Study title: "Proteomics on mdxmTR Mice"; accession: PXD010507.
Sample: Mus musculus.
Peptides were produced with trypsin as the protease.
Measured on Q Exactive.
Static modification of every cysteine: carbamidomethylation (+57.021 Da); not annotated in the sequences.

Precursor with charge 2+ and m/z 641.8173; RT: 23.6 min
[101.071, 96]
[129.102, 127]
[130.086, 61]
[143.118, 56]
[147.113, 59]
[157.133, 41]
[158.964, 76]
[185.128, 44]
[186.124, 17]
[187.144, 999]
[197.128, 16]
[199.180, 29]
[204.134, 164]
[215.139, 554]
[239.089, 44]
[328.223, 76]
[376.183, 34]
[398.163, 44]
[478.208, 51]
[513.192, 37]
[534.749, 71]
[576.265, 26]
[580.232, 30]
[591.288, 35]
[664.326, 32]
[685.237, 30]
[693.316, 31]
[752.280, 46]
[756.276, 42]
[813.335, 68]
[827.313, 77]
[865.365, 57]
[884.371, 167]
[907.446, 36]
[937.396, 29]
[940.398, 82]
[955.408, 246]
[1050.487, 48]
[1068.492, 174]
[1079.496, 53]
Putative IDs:
#1 TLLAAGDKDGDGK and a sodium ion in place of a proton (+21.982 Da), position not fixed by the fragments | 90%
From protein: Parvalbumin alpha (Pvalb, P32848)
Neutral mass: 1281.620 Da
Peak identities:
  129.102 y1-18
  130.086 y1-17
  147.113 y1
  157.133 internal LA-28
  185.128 internal LA
  186.124 y2-18
  187.144 a2
  197.128 b2-18
  204.134 y2
  215.139 b2
  328.223 b3
  376.183 y4
  398.163 y8-18(2+)
  478.208 y10(2+)
  513.192 y5
  534.749 y11(2+)
  591.288 y12(2+)
  813.335 y8
  884.371 y9
  907.446 b9
  937.396 y10-18
  955.408 y10
  1050.487 y11-18
  1068.492 y11
  1079.496 b11